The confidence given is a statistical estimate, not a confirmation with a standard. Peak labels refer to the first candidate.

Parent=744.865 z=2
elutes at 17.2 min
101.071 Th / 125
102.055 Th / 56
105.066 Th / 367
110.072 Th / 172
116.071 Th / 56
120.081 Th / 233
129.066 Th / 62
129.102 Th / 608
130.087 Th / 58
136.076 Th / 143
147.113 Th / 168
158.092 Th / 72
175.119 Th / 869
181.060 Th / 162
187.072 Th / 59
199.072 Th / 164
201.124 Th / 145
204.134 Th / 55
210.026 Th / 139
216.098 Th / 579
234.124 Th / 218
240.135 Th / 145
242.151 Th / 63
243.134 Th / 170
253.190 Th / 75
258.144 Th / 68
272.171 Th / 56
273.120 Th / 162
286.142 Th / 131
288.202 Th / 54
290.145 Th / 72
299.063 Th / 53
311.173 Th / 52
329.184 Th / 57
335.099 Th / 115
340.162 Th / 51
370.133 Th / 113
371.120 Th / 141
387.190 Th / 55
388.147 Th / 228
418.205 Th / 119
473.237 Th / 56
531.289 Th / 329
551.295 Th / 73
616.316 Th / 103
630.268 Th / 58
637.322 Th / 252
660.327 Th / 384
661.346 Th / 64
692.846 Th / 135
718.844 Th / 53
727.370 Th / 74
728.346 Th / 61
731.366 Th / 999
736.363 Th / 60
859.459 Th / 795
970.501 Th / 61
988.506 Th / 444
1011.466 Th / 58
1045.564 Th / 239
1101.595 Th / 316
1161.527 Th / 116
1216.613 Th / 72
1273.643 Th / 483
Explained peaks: 101.071: imm(Q), 102.055: imm(E), 158.092: y(1)-NH3+, 175.119: y(1)+, 199.072: b(2)-NH3+, 216.098: b(2)+, 240.135: int(EK-H2O), 242.151: int(LQ), 243.134: int(LE), 258.144: int(EK), 273.120: b(3)+, 286.142: int(GDL), 290.145: y(2)+, 311.173: int(EKA-H2O), 329.184: int(EKA), 370.133: b(4)-H2O+, 371.120: b(4)-NH3+, 388.147: b(4)+, 418.205: y(3)+, 531.289: y(4)+, 551.295: y(9)++, 630.268: b(6)+, 637.322: y(11)++, 660.327: y(5)+, 692.846: y(12)-NH3++, 731.366: y(6)+, 736.363: precursor-NH3++, 859.459: y(7)+, 970.501: y(8)-H2O+, 988.506: y(8)+, 1101.595: y(9)+, 1216.613: y(10)+, 1273.643: y(11)+
Leading candidate: SQGDLEKAELQDR
How sure: 99%
Chemical formula: C60H101N19O25 | Intensity explained: 67% | Bonds covered: 11 of 12 | Protein: Centrosome-associated protein CEP250 (CEP250, Q9BV73) | Residues: 272-284 | Precursor neutral mass: 1487.715 Da

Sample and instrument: Sample origin: Homo sapiens. Sample details: material: purified centrosomes; extract: centrosome fraction; method: nanoLC-MS/MS, Q Exactive. Peptides were generated by digestion with trypsin. Which fragmentation method? HCD.